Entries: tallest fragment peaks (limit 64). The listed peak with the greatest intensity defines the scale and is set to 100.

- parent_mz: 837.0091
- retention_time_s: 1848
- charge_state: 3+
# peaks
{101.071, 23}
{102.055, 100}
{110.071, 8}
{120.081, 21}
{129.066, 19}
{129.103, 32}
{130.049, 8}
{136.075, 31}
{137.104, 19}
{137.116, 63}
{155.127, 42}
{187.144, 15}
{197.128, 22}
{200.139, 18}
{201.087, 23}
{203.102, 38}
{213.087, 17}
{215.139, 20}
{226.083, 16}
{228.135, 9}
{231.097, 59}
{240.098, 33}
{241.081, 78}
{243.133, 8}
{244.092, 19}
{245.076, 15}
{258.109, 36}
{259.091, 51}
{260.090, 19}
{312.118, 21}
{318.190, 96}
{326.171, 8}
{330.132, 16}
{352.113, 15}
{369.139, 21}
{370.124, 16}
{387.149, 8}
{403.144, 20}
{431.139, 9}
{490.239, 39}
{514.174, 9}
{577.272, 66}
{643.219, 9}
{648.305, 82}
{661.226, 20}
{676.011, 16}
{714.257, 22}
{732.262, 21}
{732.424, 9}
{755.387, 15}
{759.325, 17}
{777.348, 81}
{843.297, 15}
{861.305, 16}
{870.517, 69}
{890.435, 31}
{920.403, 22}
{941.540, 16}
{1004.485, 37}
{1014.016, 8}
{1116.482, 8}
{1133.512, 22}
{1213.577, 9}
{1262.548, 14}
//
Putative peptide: TEGDEEAEEEQEENLEASGDYK[Label:13C(6)15N(2)] (prob. 0.99)
Modifications: a heavy SILAC label on K22
Calculated mass: 2508.0027 Da
Matched intensity: 77%
Bonds covered: 15 of 21
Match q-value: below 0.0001
Protein: X-ray repair cross-complementing protein 6 (XRCC6, P12956)
Location: 10-31
Species: Homo sapiens
Observed mass: 2508.005 Da
Fragment matches: 155.13 is y1 +K[Label:13C(6)15N(2)]; 318.19 is y2 +Y; 490.24 is y4 +GD; 577.27 is y5 +S; 648.31 is y6 +A; 777.35 is y7 +E; 890.44 is y8 +L; 1004.49 is y9 +N; 1133.51 is y10 +E; 1262.55 is y11 +E; 231.10 is b2 +TE; 403.14 is b4 +GD; 661.23 is b6 +EE; 732.26 is b7 +A; 861.31 is b8 +E; 137.12 is y1-H2O; 759.33 is y7-H2O; 1116.48 is y10-NH3; 213.09 is b2-H2O; 514.17 is b5-H2O; 643.22 is b6-H2O; 714.26 is b7-H2O; 843.30 is b8-H2O; 203.10 is a2; 200.14 is internal-NL-CO; 201.09 is internal-EA; 215.14 is internal-LE-CO; 226.08 is internal-EN-H2O; 228.14 is internal-NL; 240.10 is internal-EQ-H2O; 241.08 is internal-EE-H2O; 243.13 is internal-LE; 244.09 is internal-EN; 245.08 is internal-DE; 258.11 is internal-EQ; 259.09 is internal-EE; 369.14 is internal-EEQ-H2O; 387.15 is internal-EEQ; 431.14 is internal-EGDE; 101.07 is immonium Q; 102.06 is immonium E; 136.08 is immonium Y

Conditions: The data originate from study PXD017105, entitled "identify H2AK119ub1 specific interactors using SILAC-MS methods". Origin (species): Homo sapiens. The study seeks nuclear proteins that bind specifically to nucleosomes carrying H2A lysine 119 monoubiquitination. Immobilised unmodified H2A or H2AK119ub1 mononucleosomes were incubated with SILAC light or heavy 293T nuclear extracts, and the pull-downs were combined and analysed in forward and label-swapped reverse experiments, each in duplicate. Sample conditions: strain: HEK293T; material: nuclear extract pull-down; extract: mononucleosome pull-down, in-gel digest; bait: H2AK119ub1 mononucleosome and unmodified H2A mononucleosome mixed. The proteins underwent trypsin digestion. Precursors were fragmented using HCD; instrument: Q Exactive.